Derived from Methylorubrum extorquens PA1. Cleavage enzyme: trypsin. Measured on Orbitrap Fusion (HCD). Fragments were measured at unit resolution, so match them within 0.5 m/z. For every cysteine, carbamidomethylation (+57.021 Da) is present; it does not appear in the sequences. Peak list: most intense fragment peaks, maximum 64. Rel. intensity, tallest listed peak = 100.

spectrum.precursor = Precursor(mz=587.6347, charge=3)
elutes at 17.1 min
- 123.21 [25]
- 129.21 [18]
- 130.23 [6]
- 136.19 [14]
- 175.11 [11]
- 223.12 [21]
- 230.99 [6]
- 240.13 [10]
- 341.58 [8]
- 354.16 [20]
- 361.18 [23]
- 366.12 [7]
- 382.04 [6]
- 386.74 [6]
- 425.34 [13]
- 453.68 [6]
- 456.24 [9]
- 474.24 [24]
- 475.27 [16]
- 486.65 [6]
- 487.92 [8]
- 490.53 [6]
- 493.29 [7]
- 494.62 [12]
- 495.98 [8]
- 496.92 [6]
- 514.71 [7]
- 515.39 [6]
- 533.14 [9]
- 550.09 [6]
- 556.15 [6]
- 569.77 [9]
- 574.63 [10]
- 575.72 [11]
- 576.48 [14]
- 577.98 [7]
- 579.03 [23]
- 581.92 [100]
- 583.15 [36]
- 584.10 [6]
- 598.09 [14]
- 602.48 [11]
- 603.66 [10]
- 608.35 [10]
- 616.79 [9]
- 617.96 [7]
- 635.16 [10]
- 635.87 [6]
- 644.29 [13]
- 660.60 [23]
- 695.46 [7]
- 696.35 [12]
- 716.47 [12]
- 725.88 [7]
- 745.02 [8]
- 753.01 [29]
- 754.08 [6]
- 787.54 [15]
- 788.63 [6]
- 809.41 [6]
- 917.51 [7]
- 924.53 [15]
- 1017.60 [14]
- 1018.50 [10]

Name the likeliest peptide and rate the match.
QQNASSKTEANQLSVR
Certainty: 0.99
Competing matches: none in contention

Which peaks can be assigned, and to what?
y1 (175.11), y3 (361.18), y4 (474.24), y5 (602.48), y6 (716.47), y7 (787.54), y9 (1017.60), y11^2+ (616.79), y12^2+ (660.60), y13^2+ (696.35), y14^2+ (753.01), b9^2+ (487.92), b12^2+ (644.29), b2-NH3 (240.13), b3-NH3 (354.16), p-H2O^3+ (581.92), y7 isotope (788.63), y9 isotope (1018.50)

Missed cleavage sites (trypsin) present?
Missed after K7; count 1.